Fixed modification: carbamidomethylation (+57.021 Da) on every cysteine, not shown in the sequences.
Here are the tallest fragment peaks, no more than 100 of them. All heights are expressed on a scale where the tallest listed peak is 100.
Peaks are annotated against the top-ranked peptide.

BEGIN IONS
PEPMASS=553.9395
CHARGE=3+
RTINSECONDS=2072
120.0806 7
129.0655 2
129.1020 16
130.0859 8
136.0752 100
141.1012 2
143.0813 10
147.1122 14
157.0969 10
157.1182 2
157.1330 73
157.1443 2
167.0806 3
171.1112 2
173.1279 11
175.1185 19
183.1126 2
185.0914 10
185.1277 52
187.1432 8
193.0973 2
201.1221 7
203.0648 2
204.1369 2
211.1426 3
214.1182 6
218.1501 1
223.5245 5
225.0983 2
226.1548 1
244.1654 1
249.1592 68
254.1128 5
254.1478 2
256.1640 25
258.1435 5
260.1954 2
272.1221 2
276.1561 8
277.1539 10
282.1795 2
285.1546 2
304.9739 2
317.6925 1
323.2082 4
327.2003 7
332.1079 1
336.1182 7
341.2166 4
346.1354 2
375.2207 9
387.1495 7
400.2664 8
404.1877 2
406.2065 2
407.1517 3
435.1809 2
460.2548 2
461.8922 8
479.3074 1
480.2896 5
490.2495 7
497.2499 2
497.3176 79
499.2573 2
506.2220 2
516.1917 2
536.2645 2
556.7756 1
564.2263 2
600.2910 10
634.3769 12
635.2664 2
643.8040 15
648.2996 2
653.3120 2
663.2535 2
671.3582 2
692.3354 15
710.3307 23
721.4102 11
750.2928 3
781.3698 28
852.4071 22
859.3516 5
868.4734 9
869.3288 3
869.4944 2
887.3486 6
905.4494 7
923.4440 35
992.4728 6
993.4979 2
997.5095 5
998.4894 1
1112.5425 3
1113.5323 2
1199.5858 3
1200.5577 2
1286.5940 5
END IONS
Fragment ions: {"y1+ +R": 175.1185, "y3+ +PK": 400.2664, "y4+ +P": 497.3176, "y4++": 249.1592, "y5+ +H": 634.3769, "y5++": 317.6925, "y6+ +S": 721.4102, "y7+ +F": 868.4734, "y8+ +E": 997.5095, "y8++": 499.2573, "y9+ +D": 1112.5425, "y9++": 556.7756, "y10+ +S": 1199.5858, "y10++": 600.2910, "y11+ +S": 1286.5940, "y11++": 643.8040, "y12++ +P": 692.3354, "y12+++": 461.8922, "b2+ +YL": 277.1539, "y4-H2O+": 479.3074, "y4-NH3+": 480.2896, "y8-H2O++": 490.2495, "int(PS-CO)": 157.0969, "int(PS-H2O)": 167.0806, "int(PS)": 185.0914, "int(SD)": 203.0648, "int(LP)": 211.1426, "int(SH)": 225.0983, "int(PK)": 226.1548, "int(PSS-H2O)": 254.1128, "int(PSS)": 272.1221, "int(PPK)": 323.2082, "int(SDE)": 332.1079, "int(PSSD)": 387.1495, "int(PSSDE)": 516.1917, "imm. F": 120.0806, "imm. Y": 136.0752}
Call: YLPSSDEFSHPPKR (confidence 99%)
Modified residues: none
Formula: C75H110N20O23
Cleavages seen: 11 of 13
Source protein: Gem (Nuclear organelle) associated protein 4 (Gemin4, Q6P6L6)
Organism: Mus musculus
Observed mass: 1658.797 Da
Residues whose order the peaks leave open: Y1-L2, P12-K13

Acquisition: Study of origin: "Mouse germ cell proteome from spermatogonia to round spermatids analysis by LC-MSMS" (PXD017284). Origin (species): Mus musculus. Experimental condition: material: male germ cells; fraction: fraction 2. The digesting enzyme was trypsin. Precursors were fragmented using HCD; instrument: Q Exactive HF.